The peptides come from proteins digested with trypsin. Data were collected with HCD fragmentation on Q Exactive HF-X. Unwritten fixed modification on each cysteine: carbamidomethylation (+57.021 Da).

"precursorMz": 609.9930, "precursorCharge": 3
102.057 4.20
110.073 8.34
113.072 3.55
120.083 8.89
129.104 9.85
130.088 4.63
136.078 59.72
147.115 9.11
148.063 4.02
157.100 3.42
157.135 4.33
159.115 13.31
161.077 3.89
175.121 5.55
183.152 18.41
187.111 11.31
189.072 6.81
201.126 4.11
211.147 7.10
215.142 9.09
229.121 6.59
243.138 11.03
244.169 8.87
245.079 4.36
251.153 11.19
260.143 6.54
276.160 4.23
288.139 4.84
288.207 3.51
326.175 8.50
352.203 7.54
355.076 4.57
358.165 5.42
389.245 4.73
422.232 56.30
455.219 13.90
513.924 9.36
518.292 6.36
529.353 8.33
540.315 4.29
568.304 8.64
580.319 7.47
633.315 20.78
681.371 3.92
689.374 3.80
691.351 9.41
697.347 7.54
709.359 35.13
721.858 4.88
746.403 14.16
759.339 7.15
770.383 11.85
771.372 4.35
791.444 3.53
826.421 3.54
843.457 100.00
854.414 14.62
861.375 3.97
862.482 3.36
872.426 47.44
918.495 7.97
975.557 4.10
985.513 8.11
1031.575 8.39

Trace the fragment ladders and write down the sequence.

The precursor sits at m/z 609.9930 with charge 3+, so the neutral mass is 1826.957 Da.

y series, read from the C-terminus, starting from water plus a proton (19.018):
y1 147.115: +128.097 = K
y2 276.160: +129.045 = E
y3 389.245: +113.085 = L/I
y4 518.292: +129.047 = E
y5 633.315: +115.023 = D
y6 746.403: +113.088 = L/I
y7 843.457: +97.054 = P
Delta (MH+ - last y): 984.51 = an unresolved gap

For the b series, read from the N-terminus and start from a proton (1.007):
b2 251.153: +250.146 = maybe H + L/I; order not shown
b3 352.203: +101.050 = T
b5 580.319: +228.116 = maybe D + L/I, or E + V; order not shown
b6 709.359: +129.040 = E
b7 872.426: +163.067 = Y
b8 985.513: +113.087 = L/I

These steps get as far as [250.146]T[228.116]EYLPLDELEK, leaving the gaps open. Each L may be isoleucine.

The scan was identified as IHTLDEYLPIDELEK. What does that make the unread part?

IH weighs 250.143, for the gap of 250.146.
LD weighs 228.111, for the gap of 228.116.
Whole peptide: calculated 1826.930 Da, measured 1826.957.

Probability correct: 99%
Identified fragments: 102.057 = imm. E, 110.073 = imm. H, 129.104 = y1-H2O, 130.088 = y1-NH3, 136.078 = imm. Y, 147.115 = y1, 183.152 = int. LP-CO, 201.126 = int. LD-CO, 211.147 = int. LP, 215.142 = int. TL, 229.121 = int. LD, 243.138 = int. EL, 245.079 = int. DE, 251.153 = b2, 276.160 = y2, 326.175 = int. PID, 352.203 = b3, 358.165 = int. LDE, 389.245 = y3, 422.232 = y7²⁺, 455.219 = int. PIDE, 518.292 = y4, 568.304 = int. PIDEL, 580.319 = b5, 633.315 = y5, 691.351 = b6-H2O, 697.347 = int. PIDELE, 709.359 = b6, 746.403 = y6, 843.457 = y7, 854.414 = b7-H2O, 872.426 = b7, 985.513 = b8